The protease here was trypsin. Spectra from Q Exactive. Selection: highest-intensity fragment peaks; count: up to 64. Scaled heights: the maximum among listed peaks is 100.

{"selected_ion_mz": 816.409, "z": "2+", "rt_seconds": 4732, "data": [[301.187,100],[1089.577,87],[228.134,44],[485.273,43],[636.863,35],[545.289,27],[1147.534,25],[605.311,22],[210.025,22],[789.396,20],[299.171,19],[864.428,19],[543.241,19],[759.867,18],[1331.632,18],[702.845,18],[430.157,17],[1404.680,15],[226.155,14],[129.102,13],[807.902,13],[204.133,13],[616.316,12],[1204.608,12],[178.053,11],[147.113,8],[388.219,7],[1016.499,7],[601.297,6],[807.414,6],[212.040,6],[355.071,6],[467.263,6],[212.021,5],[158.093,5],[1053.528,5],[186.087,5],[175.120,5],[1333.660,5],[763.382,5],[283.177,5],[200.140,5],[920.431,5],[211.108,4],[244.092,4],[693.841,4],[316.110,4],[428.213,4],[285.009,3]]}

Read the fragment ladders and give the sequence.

Precursor at m/z 816.409 and 2+, hence neutral mass 1630.803 Da.

The y ladder begins at 19.018 (water plus a proton) and is read from the C-terminus:
y1 147.113: +128.095 = K
y2 204.133: +57.020 = G
y3 301.187: +97.054 = P
y4 388.219: +87.032 = S
y5 485.273: +97.054 = P
y6 616.316: +131.043 = M
y7 763.382: +147.066 = F
y8 864.428: +101.046 = T
y10 1089.577: +225.149 = possibly K + P
y11 1204.608: +115.031 = D
y12 1333.660: +129.052 = E
y13 1404.680: +71.020 = A
Whole peptide (MH+) minus the last y ion: 227.13 = possibly A + R, or L/I + N, or Q + V

Stepping through the b ions from the N-terminus, beginning from a proton (1.007):
b2 228.134: +227.127 = possibly A + R, or L/I + N, or Q + V
b3 299.171: +71.037 = A
b4 428.213: +129.042 = E
b5 543.241: +115.028 = D
b ion 1016.499: +473.258 = an unresolved gap
b ion 1147.534: +131.035 = M
b ion 1331.632: +184.098 = possibly P + S
Final b -> MH+ less water: 282.17 = an unresolved gap

Result: [gap 227.127]AED[gap 225.149]TFMPSPGK, incomplete where a mass is shown.

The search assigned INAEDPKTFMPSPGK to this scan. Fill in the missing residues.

IN weighs 227.127, for the gap of 227.127.
PK weighs 225.148, for the gap of 225.149.
The peptide's calculated mass is 1630.802 Da.

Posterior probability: 99%
Fragment annotation:
  301.187 y3
  1089.577 y10
  228.134 b2
  485.273 y5
  545.289 y10++
  1147.534 b10
  605.311 internal-PKTFM
  299.171 b3
  864.428 y8
  543.241 b5
  759.867 y14++
  1331.632 b12
  702.845 y13++
  430.157 internal-NAED
  1404.680 y13
  226.155 internal-PK
  129.102 y1-H2O
  807.902 precursor-NH3++
  204.133 y2
  616.316 y6
  1204.608 y11
  147.113 y1
  388.219 y4
  1016.499 b9
  807.414 precursor-H2O++
  467.263 y5-H2O
  158.093 internal-NA-CO
  186.087 internal-NA
  1333.660 y12
  763.382 y7
  283.177 y3-H2O
  200.140 a2
  211.108 b2-NH3
  693.841 y13-H2O++
  428.213 b4